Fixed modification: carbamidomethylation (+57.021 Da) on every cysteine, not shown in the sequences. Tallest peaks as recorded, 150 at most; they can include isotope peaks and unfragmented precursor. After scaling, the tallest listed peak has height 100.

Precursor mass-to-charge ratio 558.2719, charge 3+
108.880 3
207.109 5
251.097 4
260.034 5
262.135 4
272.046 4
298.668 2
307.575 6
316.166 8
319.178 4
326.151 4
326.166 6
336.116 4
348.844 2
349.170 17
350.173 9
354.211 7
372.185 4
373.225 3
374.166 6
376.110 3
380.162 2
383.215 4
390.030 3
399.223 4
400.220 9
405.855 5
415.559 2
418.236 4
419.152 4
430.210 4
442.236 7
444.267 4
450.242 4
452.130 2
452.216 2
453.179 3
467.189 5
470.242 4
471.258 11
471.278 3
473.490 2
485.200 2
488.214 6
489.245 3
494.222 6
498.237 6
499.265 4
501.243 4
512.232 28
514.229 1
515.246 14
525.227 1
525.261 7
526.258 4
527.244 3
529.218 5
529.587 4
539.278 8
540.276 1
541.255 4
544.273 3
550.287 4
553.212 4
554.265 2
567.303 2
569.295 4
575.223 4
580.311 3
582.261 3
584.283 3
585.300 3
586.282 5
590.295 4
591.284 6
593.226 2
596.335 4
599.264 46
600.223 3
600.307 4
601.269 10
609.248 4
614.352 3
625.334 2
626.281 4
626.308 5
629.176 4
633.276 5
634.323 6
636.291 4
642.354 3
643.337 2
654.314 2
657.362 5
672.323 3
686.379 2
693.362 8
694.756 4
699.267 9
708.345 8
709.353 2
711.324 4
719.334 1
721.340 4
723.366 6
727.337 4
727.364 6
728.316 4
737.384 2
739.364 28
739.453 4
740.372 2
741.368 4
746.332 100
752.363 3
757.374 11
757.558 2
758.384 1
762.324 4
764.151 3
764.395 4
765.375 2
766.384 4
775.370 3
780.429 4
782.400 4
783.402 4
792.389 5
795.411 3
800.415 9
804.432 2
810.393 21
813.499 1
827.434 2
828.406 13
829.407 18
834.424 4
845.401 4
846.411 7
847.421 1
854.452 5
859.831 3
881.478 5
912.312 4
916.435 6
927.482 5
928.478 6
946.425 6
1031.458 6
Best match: ELDKGVDAVFSYSDK
How sure: almost certain
Calculated monoisotopic mass: 1671.7992 Da
Error: -3.2 ppm
Observed mass: 1671.794 Da
Annotated peaks:
262.14 y2+
349.17 y3+
512.23 y4+
599.26 y5+
746.33 y6+
845.40 y7+
916.44 y8+
1031.46 y9+
757.37 b7+
828.41 b8+
927.48 b9+
494.22 y4-H2O+
728.32 y6-H2O+
525.26 b5-H2O+
739.36 b7-H2O+
810.39 b8-H2O+
654.31 b12-NH3++
800.42 a8+
400.22 DKGV internal
485.20 FSYS internal
740.37 b7-H2O+ isotope
758.38 b7+ isotope

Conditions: Proteins were subjected to digestion with trypsin. The mass spectrometer was timsTOF Pro.